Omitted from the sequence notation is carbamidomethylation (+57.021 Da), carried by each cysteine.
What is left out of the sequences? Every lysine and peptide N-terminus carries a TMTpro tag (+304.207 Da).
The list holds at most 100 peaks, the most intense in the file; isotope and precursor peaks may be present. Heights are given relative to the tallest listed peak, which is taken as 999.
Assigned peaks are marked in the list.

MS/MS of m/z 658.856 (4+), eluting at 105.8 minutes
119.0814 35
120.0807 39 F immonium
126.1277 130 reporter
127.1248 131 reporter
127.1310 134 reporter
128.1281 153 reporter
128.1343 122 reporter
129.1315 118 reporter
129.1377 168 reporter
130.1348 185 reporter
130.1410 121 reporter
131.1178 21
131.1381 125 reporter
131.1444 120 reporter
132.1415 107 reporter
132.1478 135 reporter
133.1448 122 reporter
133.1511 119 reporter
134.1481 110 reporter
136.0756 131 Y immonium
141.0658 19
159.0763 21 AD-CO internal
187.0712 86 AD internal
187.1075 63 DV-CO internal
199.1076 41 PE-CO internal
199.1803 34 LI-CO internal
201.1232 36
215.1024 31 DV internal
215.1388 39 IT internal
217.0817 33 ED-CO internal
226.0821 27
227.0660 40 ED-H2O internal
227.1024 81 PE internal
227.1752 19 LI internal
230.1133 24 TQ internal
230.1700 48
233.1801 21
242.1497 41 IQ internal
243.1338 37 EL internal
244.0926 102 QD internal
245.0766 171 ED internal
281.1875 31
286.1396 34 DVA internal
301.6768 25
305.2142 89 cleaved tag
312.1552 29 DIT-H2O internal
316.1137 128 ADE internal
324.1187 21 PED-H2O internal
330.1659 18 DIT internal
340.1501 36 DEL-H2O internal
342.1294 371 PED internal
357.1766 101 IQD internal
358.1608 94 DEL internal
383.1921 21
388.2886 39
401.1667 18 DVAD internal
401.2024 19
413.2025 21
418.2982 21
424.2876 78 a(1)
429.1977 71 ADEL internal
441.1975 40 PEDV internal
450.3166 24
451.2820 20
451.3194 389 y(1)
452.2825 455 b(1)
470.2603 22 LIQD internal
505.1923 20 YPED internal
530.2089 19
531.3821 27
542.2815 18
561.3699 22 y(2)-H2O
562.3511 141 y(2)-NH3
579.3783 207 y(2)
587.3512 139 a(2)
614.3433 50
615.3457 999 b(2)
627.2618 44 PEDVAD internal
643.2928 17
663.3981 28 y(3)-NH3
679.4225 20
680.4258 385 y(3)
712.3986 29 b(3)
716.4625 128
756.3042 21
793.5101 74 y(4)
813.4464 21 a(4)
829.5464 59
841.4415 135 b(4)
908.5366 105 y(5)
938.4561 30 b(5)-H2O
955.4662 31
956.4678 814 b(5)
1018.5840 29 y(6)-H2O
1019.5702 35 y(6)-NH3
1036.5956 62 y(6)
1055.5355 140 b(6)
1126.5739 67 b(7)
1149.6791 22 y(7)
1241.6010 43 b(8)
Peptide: FYPEDVADELIQDITQK 99%
Modified residues: only the fixed ones | Elemental formula: C107[13C]14H188N22[15N]4O38 | Calculated monoisotopic mass: 2631.3929 Da | Matched intensity: 91% | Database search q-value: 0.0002 | From protein: Ezrin (Ezr, P31977) | Location: 84-100 | Order not shown by the fragments: E9-L10

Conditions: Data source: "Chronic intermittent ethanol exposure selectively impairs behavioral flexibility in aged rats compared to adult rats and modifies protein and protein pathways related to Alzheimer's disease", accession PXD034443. The sample originates from Rattus norvegicus. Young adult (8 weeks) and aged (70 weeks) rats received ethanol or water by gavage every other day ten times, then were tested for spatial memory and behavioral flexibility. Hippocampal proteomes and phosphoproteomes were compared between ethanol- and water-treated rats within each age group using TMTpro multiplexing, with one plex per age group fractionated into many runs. Experimental condition: material: hippocampus; time: young adult (8 weeks old at start); tmt mix: ethanol gavage and water gavage rats; fraction: 22. Digestion: trypsin. MS/MS acquired on Q Exactive HF.